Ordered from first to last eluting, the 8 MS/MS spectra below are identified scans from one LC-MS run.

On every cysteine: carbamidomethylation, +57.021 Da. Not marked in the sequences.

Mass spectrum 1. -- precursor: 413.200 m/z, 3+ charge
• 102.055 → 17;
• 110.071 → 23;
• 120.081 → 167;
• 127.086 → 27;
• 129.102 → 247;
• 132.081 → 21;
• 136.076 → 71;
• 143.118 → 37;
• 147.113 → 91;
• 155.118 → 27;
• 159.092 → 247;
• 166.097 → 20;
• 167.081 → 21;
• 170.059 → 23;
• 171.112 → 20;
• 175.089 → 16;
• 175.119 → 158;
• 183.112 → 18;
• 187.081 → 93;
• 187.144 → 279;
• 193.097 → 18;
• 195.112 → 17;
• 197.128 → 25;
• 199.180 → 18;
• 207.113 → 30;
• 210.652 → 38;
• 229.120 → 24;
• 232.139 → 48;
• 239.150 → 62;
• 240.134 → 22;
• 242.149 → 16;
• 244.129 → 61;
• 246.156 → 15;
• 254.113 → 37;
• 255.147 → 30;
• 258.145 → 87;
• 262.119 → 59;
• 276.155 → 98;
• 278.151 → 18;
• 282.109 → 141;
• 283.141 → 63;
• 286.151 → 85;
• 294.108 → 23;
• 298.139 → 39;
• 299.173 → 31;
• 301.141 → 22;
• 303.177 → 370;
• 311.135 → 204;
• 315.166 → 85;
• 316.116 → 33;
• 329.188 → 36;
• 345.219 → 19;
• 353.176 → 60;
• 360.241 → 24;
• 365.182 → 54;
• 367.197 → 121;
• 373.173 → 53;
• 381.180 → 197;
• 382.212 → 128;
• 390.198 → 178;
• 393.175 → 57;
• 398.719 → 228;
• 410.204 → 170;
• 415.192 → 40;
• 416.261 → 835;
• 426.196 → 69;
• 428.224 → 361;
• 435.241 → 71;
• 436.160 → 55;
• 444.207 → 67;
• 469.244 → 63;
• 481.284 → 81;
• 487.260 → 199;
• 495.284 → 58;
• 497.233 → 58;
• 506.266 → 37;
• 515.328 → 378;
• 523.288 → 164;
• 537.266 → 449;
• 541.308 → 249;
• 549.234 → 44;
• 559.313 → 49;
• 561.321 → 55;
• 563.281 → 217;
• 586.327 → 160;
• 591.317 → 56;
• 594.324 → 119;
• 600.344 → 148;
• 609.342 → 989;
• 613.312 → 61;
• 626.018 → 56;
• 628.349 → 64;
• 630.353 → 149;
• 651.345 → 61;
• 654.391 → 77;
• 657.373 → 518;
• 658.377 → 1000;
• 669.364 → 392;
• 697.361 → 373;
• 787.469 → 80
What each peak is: 147.11: y1 | 276.16: y2 | 390.20: y3 | 537.27: y4 | 244.13: b2 | 315.17: b3 | 444.21: b4 | 129.10: y1-H2O | 258.15: y2-H2O | 373.17: y3-NH3 | 298.14: b3-NH3 | 426.20: b4-H2O | 497.23: b5-H2O | 102.06: E immonium | 120.08: F immonium | 159.09: W immonium
ID: KDAEAWFNEK (confidence 0.90)
Molecular formula: C56H80N14O18
Calculated monoisotopic mass: 1236.5775 Da
Bond coverage: 7 of 9
Order not shown by the fragments: K1-D2, A5-W6

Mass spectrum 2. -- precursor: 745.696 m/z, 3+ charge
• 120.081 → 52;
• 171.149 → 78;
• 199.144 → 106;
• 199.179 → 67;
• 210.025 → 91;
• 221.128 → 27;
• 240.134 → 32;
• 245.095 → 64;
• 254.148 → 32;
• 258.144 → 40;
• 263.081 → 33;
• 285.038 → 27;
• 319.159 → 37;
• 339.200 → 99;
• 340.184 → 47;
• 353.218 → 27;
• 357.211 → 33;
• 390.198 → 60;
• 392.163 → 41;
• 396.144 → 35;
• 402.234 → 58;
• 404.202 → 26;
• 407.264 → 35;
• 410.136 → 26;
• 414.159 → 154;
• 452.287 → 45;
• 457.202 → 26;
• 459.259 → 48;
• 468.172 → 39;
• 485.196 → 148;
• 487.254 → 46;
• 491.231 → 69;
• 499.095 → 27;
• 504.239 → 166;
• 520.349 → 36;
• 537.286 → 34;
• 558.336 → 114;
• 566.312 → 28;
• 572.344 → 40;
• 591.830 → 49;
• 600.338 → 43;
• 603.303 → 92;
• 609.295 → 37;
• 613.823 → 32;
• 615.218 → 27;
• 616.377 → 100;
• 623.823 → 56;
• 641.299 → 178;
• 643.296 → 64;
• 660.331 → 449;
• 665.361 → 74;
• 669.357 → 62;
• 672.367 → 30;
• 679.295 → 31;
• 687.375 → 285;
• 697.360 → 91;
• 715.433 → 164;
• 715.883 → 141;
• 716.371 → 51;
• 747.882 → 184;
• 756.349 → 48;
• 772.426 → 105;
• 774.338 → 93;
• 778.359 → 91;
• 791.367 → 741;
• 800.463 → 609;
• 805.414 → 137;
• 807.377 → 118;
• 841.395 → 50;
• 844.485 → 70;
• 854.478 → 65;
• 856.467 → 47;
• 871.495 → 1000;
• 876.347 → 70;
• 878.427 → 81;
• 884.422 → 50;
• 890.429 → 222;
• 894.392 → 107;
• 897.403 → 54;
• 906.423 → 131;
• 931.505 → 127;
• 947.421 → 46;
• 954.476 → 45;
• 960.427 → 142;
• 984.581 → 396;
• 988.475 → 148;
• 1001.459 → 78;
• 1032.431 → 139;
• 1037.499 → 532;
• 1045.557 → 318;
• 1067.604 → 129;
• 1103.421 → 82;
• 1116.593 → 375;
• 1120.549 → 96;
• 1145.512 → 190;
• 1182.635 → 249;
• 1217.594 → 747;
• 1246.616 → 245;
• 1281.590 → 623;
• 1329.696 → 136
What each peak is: 390.20: y3 | 504.24: y4 | 603.30: y5 | 660.33: y6 | 791.37: y7 | 890.43: y8 | 1037.50: y9 | 1281.59: y11 | 641.30: y11++ | 199.14: b2 | 954.48: b10 | 258.14: y2-H2O | 643.30: y6-NH3 | 774.34: y7-NH3 | 1217.59: y11-CH4SO | 452.29: b5-H2O | 171.15: a2 | 392.16: PM[Oxidation]F internal | 414.16: PSND internal | 457.20: VNNE internal | 485.20: PSNDA internal | 491.23: PM[Oxidation]FV internal | 679.30: PM[Oxidation]FVMG internal | 120.08: F immonium
ID: VVISAPSNDAPM[Oxidation]FVMGVNNEK (confidence 0.90)
Molecular formula: C96H155N25O32S2
Calculated monoisotopic mass: 2234.0711 Da
Bond coverage: 9 of 20
Order not shown by the fragments: I3-A10, P11-M12, N19-K21

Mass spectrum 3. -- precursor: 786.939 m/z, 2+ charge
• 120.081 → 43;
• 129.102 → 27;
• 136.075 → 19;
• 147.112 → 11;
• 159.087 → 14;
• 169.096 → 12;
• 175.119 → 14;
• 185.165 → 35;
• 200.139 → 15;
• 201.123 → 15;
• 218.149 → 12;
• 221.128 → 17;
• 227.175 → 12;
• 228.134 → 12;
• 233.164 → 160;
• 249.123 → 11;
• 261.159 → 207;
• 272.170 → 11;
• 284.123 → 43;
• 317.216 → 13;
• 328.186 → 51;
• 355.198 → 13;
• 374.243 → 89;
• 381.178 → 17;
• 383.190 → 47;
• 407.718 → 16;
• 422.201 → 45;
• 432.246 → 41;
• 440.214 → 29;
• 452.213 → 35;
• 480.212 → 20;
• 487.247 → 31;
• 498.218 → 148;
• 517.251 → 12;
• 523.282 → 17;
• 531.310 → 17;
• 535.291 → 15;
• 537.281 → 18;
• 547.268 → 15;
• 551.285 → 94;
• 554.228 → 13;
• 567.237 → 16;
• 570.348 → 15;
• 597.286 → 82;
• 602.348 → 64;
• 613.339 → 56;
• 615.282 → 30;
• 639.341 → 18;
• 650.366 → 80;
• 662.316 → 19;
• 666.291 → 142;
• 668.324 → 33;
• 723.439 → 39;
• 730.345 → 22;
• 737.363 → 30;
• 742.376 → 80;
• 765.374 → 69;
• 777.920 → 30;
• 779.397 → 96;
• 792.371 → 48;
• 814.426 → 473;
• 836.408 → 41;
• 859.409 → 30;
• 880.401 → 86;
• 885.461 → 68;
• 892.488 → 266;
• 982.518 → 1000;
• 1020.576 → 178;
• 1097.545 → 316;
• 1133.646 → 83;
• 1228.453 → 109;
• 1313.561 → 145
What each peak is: 175.12: y1 | 537.28: y4 | 650.37: y5 | 779.40: y6 | 892.49: y7 | 1020.58: y8 | 1133.65: y9 | 440.21: b5 | 422.20: b5-H2O | 535.29: b6-H2O | 136.08: Y immonium
ID: [Gln->pyro-Glu]-QVAGTLKLELAQYR (confidence 0.99)
Molecular formula: C71H117N19O21
Calculated monoisotopic mass: 1571.8671 Da
Bond coverage: 7 of 13
Order not shown by the fragments: Q1-T5, A11-Y13

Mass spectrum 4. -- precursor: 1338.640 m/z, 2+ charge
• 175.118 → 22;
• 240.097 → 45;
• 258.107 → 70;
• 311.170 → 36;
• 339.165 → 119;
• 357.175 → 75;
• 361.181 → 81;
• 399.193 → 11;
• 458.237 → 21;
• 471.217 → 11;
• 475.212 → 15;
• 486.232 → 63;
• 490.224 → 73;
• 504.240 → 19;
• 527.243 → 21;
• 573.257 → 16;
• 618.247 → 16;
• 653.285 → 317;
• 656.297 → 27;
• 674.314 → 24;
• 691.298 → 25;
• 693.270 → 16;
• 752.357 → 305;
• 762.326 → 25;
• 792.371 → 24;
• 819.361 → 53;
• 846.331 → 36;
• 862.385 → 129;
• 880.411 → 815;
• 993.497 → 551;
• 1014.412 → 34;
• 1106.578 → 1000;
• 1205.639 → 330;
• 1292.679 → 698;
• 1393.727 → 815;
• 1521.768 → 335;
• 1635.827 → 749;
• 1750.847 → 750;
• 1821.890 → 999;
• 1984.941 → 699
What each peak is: 175.12: y1 | 361.18: y3 | 490.22: y4 | 653.29: y5 | 752.36: y6 | 880.41: y7 | 993.50: y8 | 1106.58: y9 | 1205.64: y10 | 1292.68: y11 | 1393.73: y12 | 1521.77: y13 | 1635.83: y14 | 1750.85: y15 | 1821.89: y16 | 1984.94: y17 | 258.11: b2 | 357.18: b3 | 504.24: b4 | 240.10: b2-H2O | 339.17: b3-H2O | 486.23: b4-H2O | 573.26: b5-H2O | 674.31: b6-H2O
ID: EQVFSTYADNQTSVLIQVYEGER (confidence 0.99)
Molecular formula: C117H178N30O42
Calculated monoisotopic mass: 2675.2715 Da
Bond coverage: 19 of 22
Order not shown by the fragments: E1-Q2, S5-T6, G21-E22

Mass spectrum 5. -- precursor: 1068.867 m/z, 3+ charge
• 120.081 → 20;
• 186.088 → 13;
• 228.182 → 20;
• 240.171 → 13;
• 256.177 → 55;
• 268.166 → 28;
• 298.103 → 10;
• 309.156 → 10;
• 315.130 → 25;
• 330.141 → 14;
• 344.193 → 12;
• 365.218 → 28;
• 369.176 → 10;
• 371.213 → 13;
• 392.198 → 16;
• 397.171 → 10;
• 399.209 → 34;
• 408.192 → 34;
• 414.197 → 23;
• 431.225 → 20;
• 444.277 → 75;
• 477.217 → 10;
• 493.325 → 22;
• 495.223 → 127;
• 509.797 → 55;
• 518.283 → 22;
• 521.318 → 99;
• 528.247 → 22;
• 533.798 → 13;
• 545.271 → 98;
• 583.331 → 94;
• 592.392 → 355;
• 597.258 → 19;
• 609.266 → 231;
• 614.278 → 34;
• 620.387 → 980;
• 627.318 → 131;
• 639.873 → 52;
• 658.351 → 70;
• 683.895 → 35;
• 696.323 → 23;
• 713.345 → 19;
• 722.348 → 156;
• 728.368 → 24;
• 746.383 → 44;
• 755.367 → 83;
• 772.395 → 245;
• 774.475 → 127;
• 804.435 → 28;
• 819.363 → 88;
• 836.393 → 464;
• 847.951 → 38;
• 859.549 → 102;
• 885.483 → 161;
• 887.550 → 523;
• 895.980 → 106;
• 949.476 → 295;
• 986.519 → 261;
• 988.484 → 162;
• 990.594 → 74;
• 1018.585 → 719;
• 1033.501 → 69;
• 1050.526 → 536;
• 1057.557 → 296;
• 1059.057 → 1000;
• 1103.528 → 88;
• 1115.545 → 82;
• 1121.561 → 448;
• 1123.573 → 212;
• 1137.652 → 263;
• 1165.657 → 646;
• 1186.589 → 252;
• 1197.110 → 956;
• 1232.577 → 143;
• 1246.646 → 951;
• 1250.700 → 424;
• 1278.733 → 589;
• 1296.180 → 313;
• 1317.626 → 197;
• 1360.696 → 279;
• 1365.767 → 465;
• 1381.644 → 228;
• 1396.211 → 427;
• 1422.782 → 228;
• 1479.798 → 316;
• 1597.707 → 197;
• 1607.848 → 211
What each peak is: 408.19: y3 | 495.22: y4 | 609.27: y5 | 722.35: y6 | 836.39: y7 | 949.48: y8 | 1050.53: y9 | 1121.56: y10 | 1381.64: y12 | 1597.71: y14 | 256.18: b2 | 521.32: b5 | 620.39: b6 | 887.55: b9 | 444.28: b9++ | 1018.59: b10 | 509.80: b10++ | 1165.66: b11 | 583.33: b11++ | 1278.73: b12 | 639.87: b12++ | 1365.77: b13 | 1422.78: b14 | 1479.80: b15 | 804.44: b16++ | 847.95: b17++ | 344.19: y3-CH4SO | 431.23: y4-CH4SO | 477.22: y4-H2O | 545.27: y5-CH4SO | 658.35: y6-CH4SO | 772.40: y7-CH4SO | 819.36: y7-NH3 | 885.48: y8-CH4SO | 986.52: y9-CH4SO | 1033.50: y9-NH3 | 1057.56: y10-CH4SO | 120.08: b2-NH3++ | 228.18: a2 | 493.33: a5 | 592.39: a6 | 859.55: a9 | 990.59: a10 | 1137.65: a11 | 186.09: GQ internal | 268.17: PAV internal | 330.14: SGGQ internal | 365.22: VPPA internal | 392.20: IMF internal
ID: RVPPAVPGIMFLSGGQSEMEATLNLNSM[Oxidation]NK (confidence 0.99)
Molecular formula: C137H226N38O44S3
Calculated monoisotopic mass: 3203.5777 Da
Bond coverage: 21 of 29
Order not shown by the fragments: R1-V2, P3-A5, P7-I9, M19-E20, M28-K30

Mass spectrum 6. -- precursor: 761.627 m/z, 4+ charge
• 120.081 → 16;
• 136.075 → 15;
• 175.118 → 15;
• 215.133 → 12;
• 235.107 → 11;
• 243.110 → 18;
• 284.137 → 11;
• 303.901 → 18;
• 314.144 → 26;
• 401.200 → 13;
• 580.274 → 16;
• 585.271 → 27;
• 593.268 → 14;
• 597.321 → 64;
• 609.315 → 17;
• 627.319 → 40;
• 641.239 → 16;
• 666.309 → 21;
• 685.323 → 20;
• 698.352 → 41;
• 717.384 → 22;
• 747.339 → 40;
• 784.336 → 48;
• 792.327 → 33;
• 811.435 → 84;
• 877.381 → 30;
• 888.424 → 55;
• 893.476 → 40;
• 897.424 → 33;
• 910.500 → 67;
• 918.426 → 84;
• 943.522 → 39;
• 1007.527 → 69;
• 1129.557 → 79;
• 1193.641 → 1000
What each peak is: 175.12: y1 | 585.27: y5 | 698.35: y6 | 811.44: y7 | 910.50: y8 | 1193.64: y10 | 597.32: y10++ | 243.11: b3 | 284.14: y5-H2O++ | 893.48: y8-NH3 | 235.11: AY internal | 314.14: NAQ internal | 136.08: Y immonium
ID: NGAYTGEVSADM[Oxidation]LVNAQIPWVILGHSER (confidence 0.90)
Molecular formula: C133H207N37O43S
Calculated monoisotopic mass: 3042.4869 Da
Bond coverage: 7 of 27
Order not shown by the fragments: N1-A3, Y4-I18, P19-W20, G24-E27

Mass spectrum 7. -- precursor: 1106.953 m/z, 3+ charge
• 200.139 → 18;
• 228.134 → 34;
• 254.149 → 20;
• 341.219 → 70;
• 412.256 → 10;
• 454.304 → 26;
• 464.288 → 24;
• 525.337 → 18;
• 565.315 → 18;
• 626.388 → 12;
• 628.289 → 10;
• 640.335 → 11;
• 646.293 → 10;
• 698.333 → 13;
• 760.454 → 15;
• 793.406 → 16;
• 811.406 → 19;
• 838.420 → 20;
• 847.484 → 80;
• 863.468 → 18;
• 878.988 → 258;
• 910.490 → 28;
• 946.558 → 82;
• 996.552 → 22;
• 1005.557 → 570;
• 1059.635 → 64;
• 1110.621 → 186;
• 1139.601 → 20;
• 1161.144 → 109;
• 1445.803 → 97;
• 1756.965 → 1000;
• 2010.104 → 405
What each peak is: 760.45: y8 | 847.48: y9 | 946.56: y10 | 1059.64: y11 | 1445.80: y14 | 1756.97: y17 | 878.99: y17++ | 2010.10: y20 | 1005.56: y20++ | 1110.62: y22++ | 1161.14: y23++ | 228.13: b2 | 341.22: b3 | 454.30: b4 | 525.34: b5 | 626.39: b6 | 996.55: y20-H2O++ | 200.14: a2 | 254.15: PGV internal | 464.29: PLPGV internal | 698.33: PVDEEK internal
ID: NILLATGSEVTPLPGVPVDEEKIVSSTGALALK (confidence 0.90)
Molecular formula: C148H252N36O49
Calculated monoisotopic mass: 3317.8334 Da
Bond coverage: 14 of 32
Order not shown by the fragments: N1-I2, G7-V10, P12-L13, P14-V16, P17-D19, E20-K22, S26-K33

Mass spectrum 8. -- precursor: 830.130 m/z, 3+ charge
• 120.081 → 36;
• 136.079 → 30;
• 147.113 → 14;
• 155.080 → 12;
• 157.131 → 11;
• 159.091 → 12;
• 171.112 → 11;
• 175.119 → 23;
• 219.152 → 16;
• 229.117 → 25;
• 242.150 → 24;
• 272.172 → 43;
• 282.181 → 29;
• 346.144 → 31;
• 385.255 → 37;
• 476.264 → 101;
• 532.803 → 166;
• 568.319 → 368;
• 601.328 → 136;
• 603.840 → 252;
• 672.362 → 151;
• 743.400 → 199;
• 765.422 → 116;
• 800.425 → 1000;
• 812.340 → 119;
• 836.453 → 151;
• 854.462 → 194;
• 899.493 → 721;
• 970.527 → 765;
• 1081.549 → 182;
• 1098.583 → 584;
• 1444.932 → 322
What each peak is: 175.12: y1 | 272.17: y2 | 385.26: y3 | 601.33: y5 | 672.36: y6 | 743.40: y7 | 800.43: y8 | 899.49: y9 | 970.53: y10 | 1098.58: y11 | 854.46: b9 | 1081.55: y11-NH3 | 765.42: b8-H2O | 836.45: b9-H2O | 171.11: AV internal | 242.15: IQ internal | 282.18: APL internal
ID: APDVSVLTAPLAAAIQAVGAASELPR (confidence 0.90)
Molecular formula: C110H186N30O35
Calculated monoisotopic mass: 2487.3697 Da
Bond coverage: 11 of 25
Order not shown by the fragments: A1-A9, P10-I15, S22-E23

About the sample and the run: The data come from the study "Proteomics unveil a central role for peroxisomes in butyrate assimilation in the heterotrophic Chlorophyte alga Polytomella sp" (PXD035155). Derived from Polytomella sp. SAG 198.80. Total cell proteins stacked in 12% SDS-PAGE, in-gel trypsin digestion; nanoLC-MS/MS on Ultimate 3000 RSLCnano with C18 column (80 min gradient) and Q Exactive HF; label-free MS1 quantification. Recorded for this sample: strain: SAG 198.80; material: cells; medium: HBP medium with butyrate (1 gC/L); time: exponential growth phase. Proteolysis was carried out with trypsin. Recorded on Q Exactive HF.